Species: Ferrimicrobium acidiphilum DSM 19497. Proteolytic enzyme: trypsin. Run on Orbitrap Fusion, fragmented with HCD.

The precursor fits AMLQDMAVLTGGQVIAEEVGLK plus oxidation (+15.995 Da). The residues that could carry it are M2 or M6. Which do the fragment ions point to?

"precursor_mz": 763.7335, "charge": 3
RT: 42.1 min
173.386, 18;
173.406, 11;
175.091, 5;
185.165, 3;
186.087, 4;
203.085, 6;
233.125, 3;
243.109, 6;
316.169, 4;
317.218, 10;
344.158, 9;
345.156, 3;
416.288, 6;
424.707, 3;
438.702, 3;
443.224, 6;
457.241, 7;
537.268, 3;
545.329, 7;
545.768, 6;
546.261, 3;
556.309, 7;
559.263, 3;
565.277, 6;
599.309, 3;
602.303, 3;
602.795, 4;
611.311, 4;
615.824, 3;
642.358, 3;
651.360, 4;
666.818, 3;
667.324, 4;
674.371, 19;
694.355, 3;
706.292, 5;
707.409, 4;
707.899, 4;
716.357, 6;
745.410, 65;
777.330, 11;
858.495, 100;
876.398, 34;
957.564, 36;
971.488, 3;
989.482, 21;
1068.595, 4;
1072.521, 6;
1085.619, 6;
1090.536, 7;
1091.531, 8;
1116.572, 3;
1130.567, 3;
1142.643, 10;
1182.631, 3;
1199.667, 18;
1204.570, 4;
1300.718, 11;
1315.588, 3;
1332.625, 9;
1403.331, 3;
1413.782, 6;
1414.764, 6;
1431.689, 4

M6 bears the modification, and the peptide is AMLQDM(ox)AVLTGGQVIAEEVGLK. Supporting ion data: b2 at 203.085, b3 at 316.169 and b5 at 559.263. Fit: M6, not M2.

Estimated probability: 99%
Peak assignments: a2 at 175.091; int GQ at 186.087; b2 at 203.085; int GGQ at 243.109; b3 at 316.169; y3 at 317.218; int TGGQ at 344.158; y4 at 416.288; y5 at 545.329; b5 at 559.263; y6 at 674.371; b6 at 706.292; y14^2 at 707.409; y7 at 745.410; b7 at 777.330; y8 at 858.495; b8 at 876.398; y9 at 957.564; b9 at 989.482; y10-17 at 1068.595; b10-18 at 1072.521; y10 at 1085.619; b10 at 1090.536; b10+i at 1091.531; y11 at 1142.643; y12-17 at 1182.631; y12 at 1199.667; b12 at 1204.570; y13 at 1300.718; b13 at 1332.625; y14 at 1413.782; b14 at 1431.689